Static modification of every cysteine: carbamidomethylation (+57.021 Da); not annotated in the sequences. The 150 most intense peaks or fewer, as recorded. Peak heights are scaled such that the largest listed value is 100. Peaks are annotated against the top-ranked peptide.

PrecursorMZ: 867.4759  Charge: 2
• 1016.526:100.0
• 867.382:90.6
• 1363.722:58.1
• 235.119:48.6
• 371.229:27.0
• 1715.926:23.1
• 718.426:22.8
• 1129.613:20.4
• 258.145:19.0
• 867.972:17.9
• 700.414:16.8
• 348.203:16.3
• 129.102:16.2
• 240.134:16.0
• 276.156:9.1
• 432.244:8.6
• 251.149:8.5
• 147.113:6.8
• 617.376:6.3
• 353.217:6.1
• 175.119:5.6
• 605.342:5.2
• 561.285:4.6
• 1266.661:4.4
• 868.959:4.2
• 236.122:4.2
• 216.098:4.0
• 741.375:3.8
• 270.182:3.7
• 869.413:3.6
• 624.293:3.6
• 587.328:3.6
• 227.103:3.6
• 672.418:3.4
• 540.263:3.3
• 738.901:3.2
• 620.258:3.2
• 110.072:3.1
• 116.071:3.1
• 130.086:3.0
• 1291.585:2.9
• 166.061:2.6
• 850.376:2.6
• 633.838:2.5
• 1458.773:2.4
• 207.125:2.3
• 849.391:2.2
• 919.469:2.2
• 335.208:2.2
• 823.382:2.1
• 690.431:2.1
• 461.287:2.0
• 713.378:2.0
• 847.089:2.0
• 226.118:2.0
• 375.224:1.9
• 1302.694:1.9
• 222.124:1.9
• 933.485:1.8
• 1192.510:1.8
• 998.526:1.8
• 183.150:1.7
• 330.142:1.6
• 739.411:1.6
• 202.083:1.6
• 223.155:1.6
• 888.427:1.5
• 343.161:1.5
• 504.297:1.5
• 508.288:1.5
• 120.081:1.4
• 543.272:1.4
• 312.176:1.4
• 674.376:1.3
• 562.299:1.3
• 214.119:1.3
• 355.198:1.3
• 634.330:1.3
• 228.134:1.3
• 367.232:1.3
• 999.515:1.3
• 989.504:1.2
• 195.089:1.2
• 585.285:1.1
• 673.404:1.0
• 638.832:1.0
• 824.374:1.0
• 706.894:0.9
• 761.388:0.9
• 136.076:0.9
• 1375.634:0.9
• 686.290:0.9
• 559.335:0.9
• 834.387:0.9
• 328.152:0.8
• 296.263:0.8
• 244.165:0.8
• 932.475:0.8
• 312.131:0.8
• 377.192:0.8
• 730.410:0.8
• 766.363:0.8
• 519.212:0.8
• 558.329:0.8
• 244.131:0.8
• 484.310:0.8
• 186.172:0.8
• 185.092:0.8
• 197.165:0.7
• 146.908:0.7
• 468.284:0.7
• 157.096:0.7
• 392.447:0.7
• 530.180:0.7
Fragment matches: 110.072: H immonium, 129.102: y1-H2O, 130.086: y1-NH3, 147.113: y1, 157.096: int GV, 207.125: int PH-CO, 223.155: int HL-CO, 235.119: int PH, 236.122: int PH iso1, 240.134: b2-H2O, 251.149: int HL, 258.145: b2, 276.156: y2, 343.161: int PGTS, 348.203: int LPH, 353.217: b3-H2O, 371.229: b3, 375.224: y3, 432.244: y4, 461.287: int LPHL, 468.284: b4, 543.272: y5-H2O, 561.285: y5, 585.285: int PGTSIE, 587.328: b11++, 605.342: b5, 633.838: y12++, 674.376: y6, 690.431: a6, 700.414: b6-H2O, 718.426: b6, 738.901: y14++, 919.469: y9, 998.526: y10-H2O, 999.515: y10-NH3, 1016.526: y10, 1129.613: y11, 1266.661: y12, 1302.694: b12, 1363.722: y13, 1458.773: b14
Best hit: Q(deam)KLPHLPGTSIEGVEK
ID confidence: confident
Modifications: deamidation on Q1 | Elemental formula: C77H128N20O25 | Calculated monoisotopic mass: 1732.9360 Da | Precursor error: +0.7 ppm | Intensity explained: 64% | Bonds covered: 12 of 15 | From protein: transketolase (LOC100837200, I1H1V5) | Location: 600-615 | Species: Brachypodium distachyon | Stretches of unproven order: Q1-K2, G8-S10

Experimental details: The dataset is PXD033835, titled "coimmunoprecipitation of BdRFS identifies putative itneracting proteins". The sample originates from Brachypodium distachyon. The sample: material: leaf; health: healthy; extract: co-immunoprecipitation eluate, in-gel trypsin digest. Protease used: trypsin. Which instrument? Q Exactive HF. Note that fragments of known charge are reported as if singly charged.